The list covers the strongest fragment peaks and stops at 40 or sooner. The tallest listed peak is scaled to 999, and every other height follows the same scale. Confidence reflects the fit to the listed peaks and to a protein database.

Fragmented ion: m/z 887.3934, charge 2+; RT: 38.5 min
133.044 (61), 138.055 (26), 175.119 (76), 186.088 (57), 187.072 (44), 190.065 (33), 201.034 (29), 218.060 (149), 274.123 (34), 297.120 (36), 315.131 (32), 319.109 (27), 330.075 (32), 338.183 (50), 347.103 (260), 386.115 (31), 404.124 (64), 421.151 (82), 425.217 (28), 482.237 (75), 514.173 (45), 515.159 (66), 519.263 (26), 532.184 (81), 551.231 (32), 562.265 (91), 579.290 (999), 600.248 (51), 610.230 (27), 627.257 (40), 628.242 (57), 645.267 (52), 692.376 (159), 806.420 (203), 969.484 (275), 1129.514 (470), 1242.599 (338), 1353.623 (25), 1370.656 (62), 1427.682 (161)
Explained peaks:
- a1, 133.044
- y1, 175.119
- int(GQ), 186.088
- int(GE), 187.072
- a2, 190.065
- b2, 218.060
- int(LC[+57.0215]), 274.123
- int(EGQ-18), 297.120
- int(EGQ), 315.131
- a3, 319.109
- y2, 338.183
- b3, 347.103
- b4-18, 386.115
- b4, 404.124
- y3, 425.217
- y4, 482.237
- b5-18, 514.173
- b5-17, 515.159
- b5, 532.184
- int(LC[+57.0215]YN), 551.231
- y5-17, 562.265
- y5, 579.290
- b6-18, 627.257
- b6-17, 628.242
- b6, 645.267
- y6, 692.376
- y7, 806.420
- y8, 969.484
- y9, 1129.514
- y10, 1242.599
- y11-17, 1353.623
- y11, 1370.656
- y12, 1427.682
Leading candidate: C[+57.0215]GEGQLC[+57.0215]YNLPGSYR [99%]
Mass error: +6.3 ppm
Intensity explained: 94%
Bonds covered: 13 of 14
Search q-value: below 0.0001
Precursor neutral mass: 1772.772 Da
Residues whose order the peaks leave open: C1-G2

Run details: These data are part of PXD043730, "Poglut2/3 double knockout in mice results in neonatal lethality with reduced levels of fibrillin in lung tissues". Source organism: Mus musculus. The study tests how loss of POGLUT2/3-mediated O-glucosylation affects fibrillins and other extracellular matrix proteins in mice. Primary fibroblasts from Poglut2/3 double knockout and wild-type mice were cultured, and conditioned medium and deposited extracellular matrix were analysed by glycoproteomics and label-free proteomics. Digested with trypsin. The instrument was Q Exactive, and the fragmentation method was HCD.